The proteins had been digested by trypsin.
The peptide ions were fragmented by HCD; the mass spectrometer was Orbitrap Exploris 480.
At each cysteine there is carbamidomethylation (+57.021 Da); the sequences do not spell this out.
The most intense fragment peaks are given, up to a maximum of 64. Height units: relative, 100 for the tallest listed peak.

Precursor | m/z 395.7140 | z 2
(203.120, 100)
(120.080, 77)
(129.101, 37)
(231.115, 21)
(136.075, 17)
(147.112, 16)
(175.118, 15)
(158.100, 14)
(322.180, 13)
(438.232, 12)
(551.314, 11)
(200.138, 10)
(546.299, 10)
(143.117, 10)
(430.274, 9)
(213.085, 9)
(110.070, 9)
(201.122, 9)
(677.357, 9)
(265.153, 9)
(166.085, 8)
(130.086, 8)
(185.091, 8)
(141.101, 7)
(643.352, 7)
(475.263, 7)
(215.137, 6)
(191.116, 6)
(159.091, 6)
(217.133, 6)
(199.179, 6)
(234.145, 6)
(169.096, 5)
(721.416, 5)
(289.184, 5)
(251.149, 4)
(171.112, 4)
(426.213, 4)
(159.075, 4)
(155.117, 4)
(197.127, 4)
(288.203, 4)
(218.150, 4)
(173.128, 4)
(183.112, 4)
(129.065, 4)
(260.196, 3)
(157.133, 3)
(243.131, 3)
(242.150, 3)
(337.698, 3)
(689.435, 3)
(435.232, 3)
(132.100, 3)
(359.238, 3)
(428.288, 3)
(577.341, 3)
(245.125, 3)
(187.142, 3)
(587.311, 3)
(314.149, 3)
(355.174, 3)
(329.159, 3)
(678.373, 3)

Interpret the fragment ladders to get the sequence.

The precursor appears at m/z 395.7140 with charge 2+; its neutral mass is 789.413 Da.

Series: y; read from: C-terminus; start: water plus a proton (19.018):
y1 147.112: +128.094 = K
y2 218.150: +71.038 = A
y3 289.184: +71.034 = A
y4 475.263: +186.079 = W
y5 546.299: +71.036 = A
y6 643.352: +97.053 = P
Gap from the last y ion to MH+: 147.07 = F

Matched peptide: FPAWAAK. Calculated mass: 789.417 Da.

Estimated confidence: very high, 99%
Annotated peaks:
mz,ion
147.11,y1+
218.15,y2+
289.18,y3+
475.26,y4+
546.30,y5+
643.35,y6+
322.18,y6++
245.13,b2+
129.10,y1-H2O+
130.09,y1-NH3+
200.14,y2-H2O+
201.12,y2-NH3+
217.13,a2+
329.16,int(AWA)
355.17,int(PAW)
426.21,int(PAWA)
120.08,immonium F
159.09,immonium W